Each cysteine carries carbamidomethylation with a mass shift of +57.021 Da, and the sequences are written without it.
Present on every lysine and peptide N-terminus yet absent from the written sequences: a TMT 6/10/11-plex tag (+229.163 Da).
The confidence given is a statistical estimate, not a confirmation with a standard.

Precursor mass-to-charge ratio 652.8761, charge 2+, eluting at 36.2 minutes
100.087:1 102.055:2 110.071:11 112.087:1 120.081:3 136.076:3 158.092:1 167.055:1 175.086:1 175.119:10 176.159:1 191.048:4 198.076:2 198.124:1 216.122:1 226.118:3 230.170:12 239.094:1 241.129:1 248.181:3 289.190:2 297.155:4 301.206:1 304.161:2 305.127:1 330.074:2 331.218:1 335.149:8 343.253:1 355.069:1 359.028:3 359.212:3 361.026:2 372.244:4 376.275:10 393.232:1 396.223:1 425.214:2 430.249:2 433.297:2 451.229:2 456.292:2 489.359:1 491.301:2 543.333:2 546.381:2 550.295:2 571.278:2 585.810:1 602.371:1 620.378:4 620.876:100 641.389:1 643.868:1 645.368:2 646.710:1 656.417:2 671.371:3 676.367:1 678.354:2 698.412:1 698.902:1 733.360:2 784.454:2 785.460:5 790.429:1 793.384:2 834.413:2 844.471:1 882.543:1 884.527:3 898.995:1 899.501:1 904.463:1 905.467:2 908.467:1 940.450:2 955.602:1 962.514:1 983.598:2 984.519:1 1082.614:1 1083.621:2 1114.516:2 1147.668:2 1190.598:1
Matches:
  EAIIEVVM[+15.9949]R (0.90)
Modifications: oxidation on M8
Calculated monoisotopic mass: 1303.7373 Da
Explained intensity: 52%
Bonds covered: 8 of 8
Protein match: Transketolase (E8L03_20690, A0ABX6NNI3)
Position in protein: 607-615
Organism: Oceanidesulfovibrio marinus
Observed mass: 1303.738 Da
Residues the ladder does not order: none
Peak labels:
ion	m/z
imm. E	102.06
imm. R-17	112.09
y1-17	158.09
y1	175.12
intact tag	230.17
y2-17	305.13
a1	331.22
b1	359.21
b2	430.25
y4-64	456.29
b3	543.33
p-64^2	620.88
p-18^2	643.87
b4	656.42
b5	785.46
y8-64	882.54
b6	884.53
a7	955.60
b7	983.60

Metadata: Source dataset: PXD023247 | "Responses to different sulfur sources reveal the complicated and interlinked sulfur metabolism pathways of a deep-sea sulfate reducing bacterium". The sample material stems from Oceanidesulfovibrio marinus. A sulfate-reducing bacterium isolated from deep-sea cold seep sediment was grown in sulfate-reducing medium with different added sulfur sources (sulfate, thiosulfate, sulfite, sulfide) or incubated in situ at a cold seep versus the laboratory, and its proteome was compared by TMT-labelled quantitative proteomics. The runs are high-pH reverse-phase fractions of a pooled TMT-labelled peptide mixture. enzyme=trypsin. Fragment spectra were generated by HCD and measured on Q Exactive Plus.